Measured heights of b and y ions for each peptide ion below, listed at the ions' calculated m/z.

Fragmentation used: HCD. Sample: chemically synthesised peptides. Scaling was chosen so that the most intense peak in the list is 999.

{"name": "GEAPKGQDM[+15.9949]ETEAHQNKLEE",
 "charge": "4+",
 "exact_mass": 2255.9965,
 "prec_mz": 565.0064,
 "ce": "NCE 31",
 "peaks": [[187.07, 999, "b2+"], [667.31, 799, "y17+++"], [690.98, 699, "y18+++"], [148.06, 270, "y1+"], [599.79, 210, "y10++"], [634.95, 210, "y16+++"], [664.31, 180, "y11++"], [887.88, 150, "y15++"], [258.11, 130, "b3+"], [484.74, 120, "y8++"], [449.22, 100, "y7++"], [549.26, 100, "y9++"], [760.38, 90, "y6+"], [737.83, 80, "y12++"], [783.36, 80, "b8+"], [277.10, 70, "y2+"], [632.33, 70, "y5+"], [813.35, 70, "b15++"], [897.44, 60, "y7+"], [951.93, 50, "y16++"], [390.19, 40, "y3+"], [492.22, 40, "y12+++"], [518.28, 40, "y4+"], [795.34, 40, "y13++"], [968.48, 40, "y8+"]]}

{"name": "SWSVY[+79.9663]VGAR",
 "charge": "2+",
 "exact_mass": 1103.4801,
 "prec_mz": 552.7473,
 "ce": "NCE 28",
 "peaks": [[831.38, 999, "y7+"], [274.12, 270, "b2+"], [645.28, 240, "y5+"], [744.34, 170, "y6+"], [402.25, 80, "y4+"], [303.18, 60, "y3+"], [175.12, 40, "y1+"], [416.19, 40, "y7++"], [361.15, 30, "b3+"], [246.16, 20, "y2+"], [509.23, 20, "y8++"], [372.68, 10, "y6++"]]}

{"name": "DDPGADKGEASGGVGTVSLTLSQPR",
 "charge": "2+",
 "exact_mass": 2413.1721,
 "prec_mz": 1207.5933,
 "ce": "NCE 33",
 "peaks": [[1092.57, 999, "y23++"], [1158.65, 300, "y11+"], [1458.79, 270, "y15+"], [1715.89, 260, "y18+"], [1529.83, 220, "y16+"], [1371.76, 210, "y14+"], [901.51, 200, "y8+"], [922.50, 160, "y19++"], [272.17, 150, "y2+"], [701.39, 130, "y6+"], [487.26, 120, "y4+"], [1314.74, 90, "y13+"], [1101.63, 80, "y10+"], [600.35, 70, "y5+"], [1658.87, 70, "y17+"], [400.23, 60, "y3+"], [456.17, 60, "b5+"], [814.48, 60, "y7+"], [1000.58, 60, "y9+"], [175.12, 50, "y1+"], [385.14, 50, "b4+"], [885.36, 50, "b9+"], [980.01, 50, "y20++"], [1044.04, 50, "y22++"], [1257.72, 50, "y12+"], [1150.08, 30, "y24++"]]}

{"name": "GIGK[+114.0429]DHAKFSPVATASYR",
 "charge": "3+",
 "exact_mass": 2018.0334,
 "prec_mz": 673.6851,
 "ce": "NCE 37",
 "peaks": [[668.34, 999, "y6+"], [864.46, 649, "y8+"], [597.30, 430, "y5+"], [767.40, 380, "y7+"], [951.49, 280, "y9+"], [1098.56, 240, "y10+"], [496.25, 200, "y4+"], [175.12, 140, "y1+"], [924.97, 140, "y16++"], [171.11, 130, "b2+"], [1226.65, 120, "y11+"], [793.40, 100, "b7+"], [425.21, 90, "y3+"], [1297.69, 80, "y12+"], [432.73, 70, "y8++"], [722.36, 60, "b6+"], [578.30, 50, "b10++"], [717.88, 50, "y13++"], [775.39, 50, "y14++"], [921.49, 50, "b8+"], [1155.59, 50, "b10+"], [1068.56, 40, "b9+"], [338.18, 30, "y2+"], [470.27, 30, "b4+"], [896.46, 30, "y15++"], [228.13, 20, "b3+"], [534.78, 20, "b9++"], [549.78, 20, "y10++"], [585.30, 20, "b5+"], [613.83, 20, "y11++"], [649.35, 10, "y12++"], [676.36, 10, "b12++"]]}

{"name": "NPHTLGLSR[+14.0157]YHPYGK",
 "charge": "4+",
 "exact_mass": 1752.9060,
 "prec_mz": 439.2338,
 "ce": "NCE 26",
 "peaks": [[232.63, 999, "y4++"], [514.94, 669, "y13+++"], [410.72, 420, "b8++"], [596.32, 390, "y10++"], [464.25, 290, "y4+"], [547.29, 210, "y14+++"], [367.20, 170, "y3+"], [469.26, 160, "y12+++"], [703.38, 150, "y12++"], [204.13, 110, "y2+"], [645.84, 110, "b11++"], [652.86, 110, "y11++"], [212.10, 100, "b2+"], [511.26, 90, "y8++"], [435.58, 50, "y11+++"], [147.11, 40, "y1+"], [567.81, 40, "y9++"], [694.37, 40, "b12++"], [577.31, 30, "b10++"], [463.25, 20, "b12+++"], [601.31, 20, "y5+"], [349.16, 10, "b3+"], [397.88, 10, "y10+++"], [620.32, 10, "b6+"]]}

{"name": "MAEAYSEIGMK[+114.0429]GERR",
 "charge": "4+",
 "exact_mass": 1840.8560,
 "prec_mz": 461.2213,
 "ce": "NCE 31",
 "peaks": [[474.25, 999, "y7++"], [530.79, 589, "y8++"], [638.82, 310, "y10++"], [595.31, 240, "y9++"], [755.88, 170, "y12++"], [720.36, 130, "y11++"], [403.16, 90, "b4+"], [445.73, 90, "y6++"], [175.12, 80, "y1+"], [332.13, 80, "b3+"], [203.08, 70, "b2+"], [331.22, 60, "y2+"], [354.19, 40, "y8+++"], [380.21, 30, "y5++"], [566.23, 30, "b5+"], [297.49, 20, "y6+++"], [653.26, 20, "b6+"], [166.11, 10, "y2++"], [820.40, 10, "y13++"]]}

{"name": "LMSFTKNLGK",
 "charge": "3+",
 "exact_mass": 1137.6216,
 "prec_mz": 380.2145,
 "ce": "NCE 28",
 "peaks": [[660.40, 999, "y6+"], [447.76, 909, "y8++"], [513.28, 629, "y9++"], [404.24, 480, "y7++"], [147.11, 440, "y1+"], [894.50, 420, "y8+"], [807.47, 350, "y7+"], [559.36, 320, "y5+"], [204.13, 290, "y2+"], [431.26, 270, "y4+"], [330.71, 190, "y6++"], [317.22, 140, "y3+"], [159.11, 110, "y3++"], [245.13, 90, "b2+"]]}